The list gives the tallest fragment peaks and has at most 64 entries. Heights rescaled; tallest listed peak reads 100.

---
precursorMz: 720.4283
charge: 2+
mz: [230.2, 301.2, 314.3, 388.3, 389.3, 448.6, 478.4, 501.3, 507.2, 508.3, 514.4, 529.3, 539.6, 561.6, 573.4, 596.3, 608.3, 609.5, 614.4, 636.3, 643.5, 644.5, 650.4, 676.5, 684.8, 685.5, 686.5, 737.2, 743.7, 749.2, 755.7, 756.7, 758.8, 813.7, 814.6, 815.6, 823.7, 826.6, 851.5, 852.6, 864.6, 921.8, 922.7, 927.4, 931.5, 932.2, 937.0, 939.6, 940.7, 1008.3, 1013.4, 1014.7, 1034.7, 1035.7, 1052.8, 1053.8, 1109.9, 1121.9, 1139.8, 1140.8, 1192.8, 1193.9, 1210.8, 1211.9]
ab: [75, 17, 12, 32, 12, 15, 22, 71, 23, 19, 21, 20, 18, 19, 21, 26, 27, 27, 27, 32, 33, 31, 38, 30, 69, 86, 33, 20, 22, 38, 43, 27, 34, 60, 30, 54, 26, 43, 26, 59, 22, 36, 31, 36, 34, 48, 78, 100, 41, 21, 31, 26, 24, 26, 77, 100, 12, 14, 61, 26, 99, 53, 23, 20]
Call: TVLLSIQALLSAPN
Confidence: confident, 99%
Alternative assignments: none close
Mass error: +1.7 ppm; Matched intensity: 49%; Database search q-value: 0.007; Peptide ends: one end was not made by the enzyme
Fragment matches:
mz,ion
230.2,y2
301.2,y3
314.3,b3
388.3,y4
501.3,y5
514.4,b5
609.5,b6-H2O
614.4,y6
685.5,y7
686.5,y7 M+1
755.7,b7
756.7,b7 M+1
813.7,y8
814.6,y8 M+1
826.6,b8
939.6,b9
940.7,b9 M+1
1034.7,b10-H2O
1035.7,b10-NH3
1052.8,b10
1139.8,b11
1140.8,b11 M+1
1192.8,b12-H2O
1193.9,b12-H2O M+1
1210.8,b12
1211.9,b12 M+1

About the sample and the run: The sample originates from Homo sapiens. Recorded for this sample: strain: MDA-MB-231; material: cells; extract: avidin pulldown of biotinylated proteins. Protease: trypsin. The experiment used LTQ Orbitrap Velos as its mass spectrometer. The fragment scans are low resolution (about ±0.5 m/z).